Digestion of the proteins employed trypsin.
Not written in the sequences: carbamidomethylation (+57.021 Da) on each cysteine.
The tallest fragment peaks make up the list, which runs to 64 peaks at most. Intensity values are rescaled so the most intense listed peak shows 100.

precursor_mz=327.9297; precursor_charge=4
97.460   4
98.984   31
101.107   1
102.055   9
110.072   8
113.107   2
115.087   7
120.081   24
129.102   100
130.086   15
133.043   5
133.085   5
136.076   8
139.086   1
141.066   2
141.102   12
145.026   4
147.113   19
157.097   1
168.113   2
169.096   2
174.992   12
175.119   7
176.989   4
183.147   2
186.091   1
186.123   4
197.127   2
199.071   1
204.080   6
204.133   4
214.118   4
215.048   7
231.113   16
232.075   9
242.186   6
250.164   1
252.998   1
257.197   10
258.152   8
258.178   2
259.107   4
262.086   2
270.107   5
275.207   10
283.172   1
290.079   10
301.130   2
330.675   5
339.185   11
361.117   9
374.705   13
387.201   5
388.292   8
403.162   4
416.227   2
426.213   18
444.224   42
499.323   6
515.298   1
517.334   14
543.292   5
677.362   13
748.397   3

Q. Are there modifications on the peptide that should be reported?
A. No modifications to list.

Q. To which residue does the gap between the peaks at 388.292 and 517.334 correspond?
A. The spacing comes out at 129.042. That corresponds to glutamate (E), residue mass 129.043.

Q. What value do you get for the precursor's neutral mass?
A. Using (m/z − 1.00728) × 4, the mass is 1307.690 Da.

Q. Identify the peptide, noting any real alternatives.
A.
1) EFKGVACEIKK (99%)

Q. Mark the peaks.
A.
y1-H2O: 129.102
b4-H2O: 444.224
imm F: 120.081
y1: 147.113
y1-NH3: 130.086
y4: 517.334
y5: 677.362
y6++: 374.705
y5++: 339.185
y2: 275.207
y2-H2O: 257.197
internal ACE: 361.117
a1: 102.055
y3: 388.292
y4-H2O: 499.323
b3-H2O: 387.201
imm C(cam): 133.043
b5-H2O: 543.292
y5-NH3++: 330.675
b2-H2O: 259.107
internal CEI: 403.162
y6: 748.397
y2-NH3: 258.178
y4-H2O++: 250.164
imm K: 101.107

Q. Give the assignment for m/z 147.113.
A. Identity of m/z 147.113: y1 - the last residue (K), charge 1+.